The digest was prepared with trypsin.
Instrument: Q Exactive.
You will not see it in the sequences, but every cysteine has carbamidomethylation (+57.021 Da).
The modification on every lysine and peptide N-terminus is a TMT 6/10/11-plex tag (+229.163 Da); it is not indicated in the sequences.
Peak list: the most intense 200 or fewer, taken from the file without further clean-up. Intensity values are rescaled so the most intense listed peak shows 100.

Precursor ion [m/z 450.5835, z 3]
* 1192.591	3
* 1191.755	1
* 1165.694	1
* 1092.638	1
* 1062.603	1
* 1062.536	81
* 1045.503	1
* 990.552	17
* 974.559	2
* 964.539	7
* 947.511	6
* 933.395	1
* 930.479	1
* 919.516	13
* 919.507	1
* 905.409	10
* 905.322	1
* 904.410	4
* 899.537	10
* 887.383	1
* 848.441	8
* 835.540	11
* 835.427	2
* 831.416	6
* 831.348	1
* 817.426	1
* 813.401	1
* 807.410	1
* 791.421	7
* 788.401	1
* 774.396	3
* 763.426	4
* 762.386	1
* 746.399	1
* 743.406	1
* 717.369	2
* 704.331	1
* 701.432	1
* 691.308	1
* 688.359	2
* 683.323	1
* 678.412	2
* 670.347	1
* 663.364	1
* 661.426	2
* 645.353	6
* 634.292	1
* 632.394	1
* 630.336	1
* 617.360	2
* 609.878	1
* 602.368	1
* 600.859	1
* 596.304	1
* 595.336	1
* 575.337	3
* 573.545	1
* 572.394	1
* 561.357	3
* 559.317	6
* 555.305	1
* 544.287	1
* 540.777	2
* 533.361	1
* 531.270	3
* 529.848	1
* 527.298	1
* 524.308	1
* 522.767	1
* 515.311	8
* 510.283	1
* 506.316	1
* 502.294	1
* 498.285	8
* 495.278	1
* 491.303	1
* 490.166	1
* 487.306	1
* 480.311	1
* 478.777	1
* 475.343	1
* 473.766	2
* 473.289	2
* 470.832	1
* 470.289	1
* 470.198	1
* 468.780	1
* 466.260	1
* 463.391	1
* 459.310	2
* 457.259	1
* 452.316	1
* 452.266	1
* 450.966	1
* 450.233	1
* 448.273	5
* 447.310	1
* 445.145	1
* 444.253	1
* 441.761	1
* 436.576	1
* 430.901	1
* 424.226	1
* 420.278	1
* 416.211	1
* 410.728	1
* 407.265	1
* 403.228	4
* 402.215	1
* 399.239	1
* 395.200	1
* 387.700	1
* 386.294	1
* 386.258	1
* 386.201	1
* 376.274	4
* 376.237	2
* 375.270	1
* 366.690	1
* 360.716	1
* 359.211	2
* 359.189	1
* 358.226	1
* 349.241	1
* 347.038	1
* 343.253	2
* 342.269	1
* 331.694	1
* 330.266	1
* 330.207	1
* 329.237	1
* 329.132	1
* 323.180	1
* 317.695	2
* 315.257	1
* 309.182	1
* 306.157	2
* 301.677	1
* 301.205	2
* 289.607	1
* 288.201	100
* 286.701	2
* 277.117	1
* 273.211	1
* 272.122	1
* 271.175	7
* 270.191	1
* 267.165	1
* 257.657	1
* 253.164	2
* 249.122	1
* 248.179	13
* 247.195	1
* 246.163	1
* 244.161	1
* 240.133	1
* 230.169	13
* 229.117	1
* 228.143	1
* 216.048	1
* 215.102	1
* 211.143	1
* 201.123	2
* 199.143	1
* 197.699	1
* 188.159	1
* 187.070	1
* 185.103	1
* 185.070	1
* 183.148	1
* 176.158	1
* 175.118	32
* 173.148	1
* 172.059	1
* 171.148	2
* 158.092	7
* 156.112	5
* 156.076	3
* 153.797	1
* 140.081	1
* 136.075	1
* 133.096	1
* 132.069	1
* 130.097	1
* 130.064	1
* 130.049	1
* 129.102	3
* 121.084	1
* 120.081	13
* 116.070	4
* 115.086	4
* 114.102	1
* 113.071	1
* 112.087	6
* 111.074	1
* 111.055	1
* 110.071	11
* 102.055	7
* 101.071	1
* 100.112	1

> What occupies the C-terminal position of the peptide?
Arginine, written R.

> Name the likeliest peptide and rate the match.
ERFEGVDIR - near certain, 99%

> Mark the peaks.
102.055 (imm E); 112.087 (imm R-17); 120.081 (imm F); 121.084 (imm F M+1); 158.092 (y1-17); 175.118 (y1); 187.070 (int EG); 201.123 (int DI-28); 215.102 (int VD); 229.117 (int DI); 230.169 (whole tag); 249.122 (int FE-28); 270.191 (y2-18); 271.175 (y2-17); 272.122 (int GVD); 277.117 (int FE); 288.201 (y2); 323.180 (b3-17(2+)); 331.694 (b3(2+)); 359.211 (b1); 386.201 (y3-17); 387.700 (b4-17(2+)); 403.228 (y3); 416.211 (b5-17(2+)); 498.285 (b2-17); 502.294 (y4); 515.311 (b2); 522.767 (b7-18(2+)); 559.317 (y5); 645.353 (b3-17); 670.347 (y6-18); 688.359 (y6); 763.426 (a4); 774.396 (b4-17); 791.421 (b4); 831.416 (b5-17); 835.427 (y7); 848.441 (b5); 919.516 (a6); 930.479 (b6-17); 947.511 (b6); 1045.503 (b7-17); 1062.536 (b7)

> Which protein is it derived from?
Small ribosomal subunit protein uS9 (NEMVEDRAFT_v1g245162, A7SGN4), residues 56 to 64.

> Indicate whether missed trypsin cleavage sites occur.
Number missed: 1, directly after R2.

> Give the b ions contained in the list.
b1, b2, b3, b4, b5, b6 and b7.

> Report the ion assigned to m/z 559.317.
The peak at m/z 559.317 belongs to y5, i.e. the last 5 residues (GVDIR), charge 1+.